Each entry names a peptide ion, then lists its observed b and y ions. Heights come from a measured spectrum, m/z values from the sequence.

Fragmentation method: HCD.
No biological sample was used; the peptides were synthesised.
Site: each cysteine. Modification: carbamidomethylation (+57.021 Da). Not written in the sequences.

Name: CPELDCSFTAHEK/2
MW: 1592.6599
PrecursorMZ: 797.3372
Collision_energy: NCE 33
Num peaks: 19
147.113 8 y1
258.091 27 b2
276.155 13 y2
387.133 100 b3
413.214 40 y3
484.251 21 y4
500.217 15 b4
547.732 6 y9++
585.299 19 y5
604.274 5 y10++
615.244 18 b5
717.322 26 y12++
724.284 6 b12++
732.367 13 y6
819.400 20 y7
979.430 37 y8
1094.457 67 y9
1207.541 31 y10
1336.584 28 y11

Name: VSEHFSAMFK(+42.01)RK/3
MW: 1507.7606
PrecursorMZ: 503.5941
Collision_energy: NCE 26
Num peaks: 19
147.113 2 y1
187.108 7 b2
310.698 3 y4++
376.218 4 y5++
411.736 2 y6++
453.209 1 b4
455.252 4 y7++
473.319 5 y3
528.787 17 y8++
597.316 43 y9++
620.388 11 y4
661.837 37 y10++
705.353 100 y11++
751.428 3 y5
758.347 6 b7
822.465 1 y6
889.387 1 b8
909.497 6 y7
1056.566 4 y8

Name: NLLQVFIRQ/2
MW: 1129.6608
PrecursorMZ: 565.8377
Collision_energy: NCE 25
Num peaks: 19
147.076 8 y1
228.134 58 b2
303.178 22 y2
341.218 49 b3
395.732 4 y6++
416.262 11 y3
452.274 18 y7++
469.277 14 b4
492.803 3 b8++
508.816 2 y8++
563.330 51 y4
568.345 13 b5
662.398 57 y5
715.414 5 b6
790.457 100 y6
828.498 4 b7
903.541 86 y7
984.599 9 b8
1016.625 1 y8

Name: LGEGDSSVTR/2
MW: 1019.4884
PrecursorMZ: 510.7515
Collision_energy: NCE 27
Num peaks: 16
171.113 63 b2
175.119 9 y1
276.167 24 y2
300.155 28 b3
357.177 6 b4
375.235 15 y3
425.699 13 y8++
454.209 14 y9++
462.267 27 y4
472.204 12 b5
549.299 48 y5
559.236 2 b6
664.326 22 y6
721.348 95 y7
850.390 42 y8
907.412 100 y9